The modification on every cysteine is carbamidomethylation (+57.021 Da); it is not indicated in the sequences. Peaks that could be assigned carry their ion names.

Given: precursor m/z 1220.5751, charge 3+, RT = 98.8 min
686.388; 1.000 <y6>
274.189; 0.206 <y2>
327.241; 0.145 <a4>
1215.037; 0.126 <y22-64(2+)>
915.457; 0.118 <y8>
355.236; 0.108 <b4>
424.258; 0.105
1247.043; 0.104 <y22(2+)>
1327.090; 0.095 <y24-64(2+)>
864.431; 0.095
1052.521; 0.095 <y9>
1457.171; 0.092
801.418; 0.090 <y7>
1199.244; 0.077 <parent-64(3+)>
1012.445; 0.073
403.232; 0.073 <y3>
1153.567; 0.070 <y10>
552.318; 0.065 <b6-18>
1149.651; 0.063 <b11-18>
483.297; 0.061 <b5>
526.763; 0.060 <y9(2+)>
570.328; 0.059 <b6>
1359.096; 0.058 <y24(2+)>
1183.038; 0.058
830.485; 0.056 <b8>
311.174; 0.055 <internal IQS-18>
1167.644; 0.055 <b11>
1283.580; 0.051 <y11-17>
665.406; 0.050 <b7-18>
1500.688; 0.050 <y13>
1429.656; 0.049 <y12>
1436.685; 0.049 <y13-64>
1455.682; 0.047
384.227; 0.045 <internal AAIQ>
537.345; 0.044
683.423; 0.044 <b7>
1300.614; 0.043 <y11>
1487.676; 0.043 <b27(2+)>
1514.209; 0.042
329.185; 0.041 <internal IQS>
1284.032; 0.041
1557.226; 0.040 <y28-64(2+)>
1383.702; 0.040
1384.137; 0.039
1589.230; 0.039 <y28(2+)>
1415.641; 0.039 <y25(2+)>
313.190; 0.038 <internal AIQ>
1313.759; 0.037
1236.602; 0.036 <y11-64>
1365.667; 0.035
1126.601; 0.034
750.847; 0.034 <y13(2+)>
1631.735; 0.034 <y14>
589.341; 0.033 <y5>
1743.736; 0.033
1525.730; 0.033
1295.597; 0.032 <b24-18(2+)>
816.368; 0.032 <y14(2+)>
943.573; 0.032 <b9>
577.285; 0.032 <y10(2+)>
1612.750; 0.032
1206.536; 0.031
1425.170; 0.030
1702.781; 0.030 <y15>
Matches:
1. VAAIQSIFISHPTGEMM[Oxidation]QAMAEM[Oxidation]THNDPSVEVR (prob. 50%)
2. VAAIQSIFISHPTGEM[Oxidation]MQAMAEM[Oxidation]THNDPSVEVR (prob. 50%)
Too few site-determining ions to place the modification firmly.

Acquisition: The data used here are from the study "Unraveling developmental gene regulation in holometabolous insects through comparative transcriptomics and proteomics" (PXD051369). The biological material was derived from Bombyx mori. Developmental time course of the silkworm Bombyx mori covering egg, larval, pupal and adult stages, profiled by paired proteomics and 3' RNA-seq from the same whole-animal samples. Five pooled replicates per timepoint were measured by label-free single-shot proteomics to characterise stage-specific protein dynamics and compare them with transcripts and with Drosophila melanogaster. Sample conditions: material: whole animal; time: egg, freshly laid (white); stage: egg. Digest: trypsin. Data were collected with HCD fragmentation on Orbitrap Exploris 480.